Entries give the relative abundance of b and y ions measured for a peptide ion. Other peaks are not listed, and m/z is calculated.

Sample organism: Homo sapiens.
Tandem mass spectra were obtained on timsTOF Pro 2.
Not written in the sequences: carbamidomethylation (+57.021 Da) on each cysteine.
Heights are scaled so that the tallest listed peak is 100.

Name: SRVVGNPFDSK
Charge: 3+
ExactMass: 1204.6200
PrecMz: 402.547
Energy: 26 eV
peak_mz: [234.145, 244.140, 297.150, 343.209, 349.172, 442.277, 496.240, 499.299, 593.293, 613.342, 764.357, 1059.522]
intensity: [22, 43, 40, 41, 61, 40, 100, 48, 71, 93, 27, 23]
annotation: ["y2", "b2", "y5++", "b3", "y3", "b4", "y4", "b5", "y5", "b6", "y7", "b10"]

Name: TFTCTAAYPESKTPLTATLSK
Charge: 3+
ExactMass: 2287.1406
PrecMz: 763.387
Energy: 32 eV
peak_mz: [249.123, 350.171, 415.753, 466.277, 510.202, 573.840, 620.361, 638.361, 682.286, 686.888, 729.832, 753.324, 768.419, 803.938, 830.498, 839.457, 889.980, 916.387, 931.546, 969.996, 1020.520, 1059.641, 1094.054, 1146.673, 1275.715, 1372.768]
intensity: [48, 36, 33, 29, 29, 28, 25, 40, 36, 72, 46, 5, 59, 28, 68, 48, 30, 23, 15, 100, 48, 29, 16, 11, 28, 5]
annotation: ["b2", "b3", "y8++", "y9++", "b4", "y11++", "y6", "y12++", "b6", "y13++", "b13++", "b7", "y14++", "y15++", "y8", "y16++", "y17++", "b8", "y9", "y18++", "y19++", "y10", "y20++", "y11", "y12", "y13"]

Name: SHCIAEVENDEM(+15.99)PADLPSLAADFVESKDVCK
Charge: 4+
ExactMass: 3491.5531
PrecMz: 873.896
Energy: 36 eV
peak_mz: [385.129, 399.184, 406.212, 498.213, 569.250, 578.240, 642.762, 649.308, 649.334, 698.293, 716.279, 736.366, 797.361, 833.411, 865.408, 926.404, 947.467, 964.477, 982.985, 1031.512, 1040.447, 1105.029, 1111.545, 1155.474, 1227.064, 1265.049, 1284.516, 1297.609, 1368.646, 1431.552, 1498.181]
intensity: [51, 47, 22, 100, 44, 27, 48, 46, 9, 77, 66, 43, 36, 41, 23, 48, 91, 55, 29, 21, 22, 42, 22, 22, 48, 40, 10, 17, 41, 67, 72]
annotation: ["b3", "b7++", "y3", "b4", "b5", "b10++", "b11++", "y11++", "y5", "b6", "b12++", "y6", "b7", "y15++", "y7", "b8", "y17++", "y8", "y18++", "y19++", "b9", "y20++", "y9", "b10", "y22++", "b23++", "b11", "y11", "y12", "b12", "y27++"]

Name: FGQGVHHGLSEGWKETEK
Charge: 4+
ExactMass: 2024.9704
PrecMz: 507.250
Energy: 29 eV
peak_mz: [377.203, 390.177, 410.714, 439.224, 503.746, 506.246, 547.262, 632.314, 634.341, 700.844, 769.373, 820.385, 820.420, 847.418, 877.441, 933.469, 1006.484, 1020.501, 1093.516, 1206.565, 1206.600, 1263.622]
intensity: [37, 57, 45, 34, 27, 39, 52, 44, 40, 100, 77, 45, 37, 46, 45, 43, 19, 39, 17, 22, 41, 36]
annotation: ["y3", "b4", "y6++", "y7++", "y8++", "y4", "y9++", "y11++", "y5", "y12++", "y13++", "b8", "y6", "y15++", "y7", "b9", "y8", "b10", "y9", "b12", "y10", "y11"]

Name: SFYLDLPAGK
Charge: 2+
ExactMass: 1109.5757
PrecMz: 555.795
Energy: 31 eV
peak_mz: [398.171, 485.308, 511.255, 600.335, 713.419, 876.483]
intensity: [23, 29, 40, 100, 28, 39]
annotation: ["b3", "y5", "b4", "y6", "y7", "y8"]

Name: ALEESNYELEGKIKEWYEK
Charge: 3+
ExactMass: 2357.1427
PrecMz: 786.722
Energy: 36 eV
peak_mz: [314.171, 439.219, 443.214, 498.263, 590.822, 625.298, 644.289, 711.885, 754.341, 776.406, 807.352, 857.938, 867.433, 882.436, 914.959, 958.475, 960.473, 995.520, 1022.997, 1087.518, 1144.060, 1180.636, 1309.679, 1476.722]
intensity: [12, 10, 24, 32, 36, 22, 19, 55, 27, 27, 8, 28, 22, 17, 46, 37, 30, 21, 71, 100, 24, 26, 23, 15]
annotation: ["b3", "y3", "b4", "y7++", "y9++", "y4", "b6", "y11++", "y5", "y12++", "b7", "y13++", "b15++", "y6", "y14++", "y15++", "b16++", "y7", "y16++", "y17++", "y18++", "y9", "y10", "b13"]

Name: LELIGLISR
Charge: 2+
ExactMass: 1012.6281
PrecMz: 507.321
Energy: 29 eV
peak_mz: [356.218, 469.302, 545.341, 658.425, 771.509]
intensity: [86, 66, 62, 100, 74]
annotation: ["b3", "b4", "y5", "y6", "y7"]

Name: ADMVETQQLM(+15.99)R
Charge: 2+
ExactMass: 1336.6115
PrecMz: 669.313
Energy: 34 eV
peak_mz: [318.112, 322.154, 417.180, 435.238, 546.223, 563.297, 647.271, 691.356, 775.329, 792.403, 903.388, 921.446, 1016.472, 1020.514, 1151.555, 1266.582]
intensity: [33, 20, 22, 21, 15, 89, 18, 70, 22, 100, 21, 98, 10, 34, 9, 17]
annotation: ["b3", "y2", "b4", "y3", "b5", "y4", "b6", "y5", "b7", "y6", "b8", "y7", "b9", "y8", "y9", "y10"]